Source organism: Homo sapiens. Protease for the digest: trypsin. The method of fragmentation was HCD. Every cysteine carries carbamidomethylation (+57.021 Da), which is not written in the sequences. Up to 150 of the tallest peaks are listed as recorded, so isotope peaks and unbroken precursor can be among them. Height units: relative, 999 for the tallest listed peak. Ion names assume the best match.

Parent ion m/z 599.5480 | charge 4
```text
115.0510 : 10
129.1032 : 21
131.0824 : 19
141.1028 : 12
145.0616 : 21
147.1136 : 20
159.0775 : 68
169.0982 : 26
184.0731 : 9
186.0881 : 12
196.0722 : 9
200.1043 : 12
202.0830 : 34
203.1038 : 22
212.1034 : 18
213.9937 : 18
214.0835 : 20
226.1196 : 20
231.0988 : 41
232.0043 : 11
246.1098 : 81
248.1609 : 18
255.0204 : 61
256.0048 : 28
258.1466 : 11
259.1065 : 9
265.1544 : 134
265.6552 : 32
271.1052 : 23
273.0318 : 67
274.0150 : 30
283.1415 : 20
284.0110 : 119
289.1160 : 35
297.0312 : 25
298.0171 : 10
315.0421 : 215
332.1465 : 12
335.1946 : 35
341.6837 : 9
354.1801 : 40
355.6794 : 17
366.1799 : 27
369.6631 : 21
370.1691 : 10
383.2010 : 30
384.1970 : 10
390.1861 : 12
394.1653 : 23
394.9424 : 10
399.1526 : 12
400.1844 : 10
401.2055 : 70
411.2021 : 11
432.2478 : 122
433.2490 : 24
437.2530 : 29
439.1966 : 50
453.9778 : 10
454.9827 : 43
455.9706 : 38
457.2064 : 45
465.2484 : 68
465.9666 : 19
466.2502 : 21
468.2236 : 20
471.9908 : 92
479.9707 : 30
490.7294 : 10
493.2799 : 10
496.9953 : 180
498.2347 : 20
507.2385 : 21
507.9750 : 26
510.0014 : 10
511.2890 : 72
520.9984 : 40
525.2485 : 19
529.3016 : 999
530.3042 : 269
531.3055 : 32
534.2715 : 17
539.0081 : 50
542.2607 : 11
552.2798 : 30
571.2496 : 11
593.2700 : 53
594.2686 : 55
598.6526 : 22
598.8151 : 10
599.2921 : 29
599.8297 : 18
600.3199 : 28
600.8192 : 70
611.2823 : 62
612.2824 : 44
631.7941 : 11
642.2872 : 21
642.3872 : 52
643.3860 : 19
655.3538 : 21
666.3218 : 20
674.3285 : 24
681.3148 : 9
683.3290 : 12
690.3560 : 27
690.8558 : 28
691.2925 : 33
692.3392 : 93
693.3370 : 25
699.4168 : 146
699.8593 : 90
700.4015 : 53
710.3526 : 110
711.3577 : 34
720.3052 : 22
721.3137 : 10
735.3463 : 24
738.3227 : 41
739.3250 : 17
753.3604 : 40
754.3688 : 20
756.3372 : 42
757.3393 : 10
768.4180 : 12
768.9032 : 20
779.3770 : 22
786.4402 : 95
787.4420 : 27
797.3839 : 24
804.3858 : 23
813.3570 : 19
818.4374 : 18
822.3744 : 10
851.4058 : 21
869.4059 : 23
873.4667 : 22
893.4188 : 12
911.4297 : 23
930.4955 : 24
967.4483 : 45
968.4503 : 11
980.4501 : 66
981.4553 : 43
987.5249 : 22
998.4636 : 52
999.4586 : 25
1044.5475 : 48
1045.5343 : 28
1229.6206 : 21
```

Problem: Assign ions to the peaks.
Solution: 115.0510 -> internal GG | 129.1032 -> y1-18 | 131.0824 -> a2 | 141.1028 -> internal PA-28 | 145.0616 -> internal GS | 147.1136 -> y1 | 159.0775 -> b2 | 169.0982 -> internal PA | 184.0731 -> internal SGG-18 | 186.0881 -> internal AGG | 202.0830 -> internal SGG | 212.1034 -> internal PGG | 226.1196 -> internal PAG | 246.1098 -> b3 | 248.1609 -> y2 | 258.1466 -> internal SGL | 259.1065 -> internal GGGS | 265.1544 -> y5^2 | 265.6552 -> y5^2 iso1 | 283.1415 -> internal PAGG | 289.1160 -> internal SGGS | 335.1946 -> y3 | 354.1801 -> internal PAGGA | 366.1799 -> internal PGGPG | 400.1844 -> b5 | 411.2021 -> internal PAGGAG | 432.2478 -> y4 | 433.2490 -> y4 iso1 | 439.1966 -> b6-18 | 457.2064 -> b6 | 465.2484 -> internal PGGPGV | 466.2502 -> internal PGGPGV iso1 | 511.2890 -> y5-18 | 529.3016 -> y5 | 530.3042 -> y5 iso1 | 531.3055 -> y5 iso2 | 593.2700 -> b8-18 | 611.2823 -> b8 | 612.2824 -> b8 iso1 | 642.3872 -> y6 | 643.3860 -> y6 iso1 | 690.3560 -> y17-18^2 | 690.8558 -> y17-18^2 iso1 | 692.3392 -> b9-18 | 693.3370 -> b9-18 iso1 | 710.3526 -> b9 | 711.3577 -> b9 iso1 | 779.3770 -> b10-18 | 786.4402 -> y8 | 787.4420 -> y8 iso1 | 797.3839 -> b10 | 873.4667 -> y9 | 893.4188 -> b12-18 | 911.4297 -> b12 | 930.4955 -> y10 | 980.4501 -> b13-18 | 981.4553 -> b13-18 iso1 | 987.5249 -> y11 | 998.4636 -> b13 | 999.4586 -> b13 iso1 | 1044.5475 -> y12 | 1229.6206 -> y15

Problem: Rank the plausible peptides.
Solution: TGSPGGPGVSGGSPAGGAGGGSSGLPPSTK (prob. 99%)

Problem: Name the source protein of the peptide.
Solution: Cytoplasmic dynein 1 light intermediate chain 1 (DYNC1LI1, Q9Y6G9), residues 456 to 485.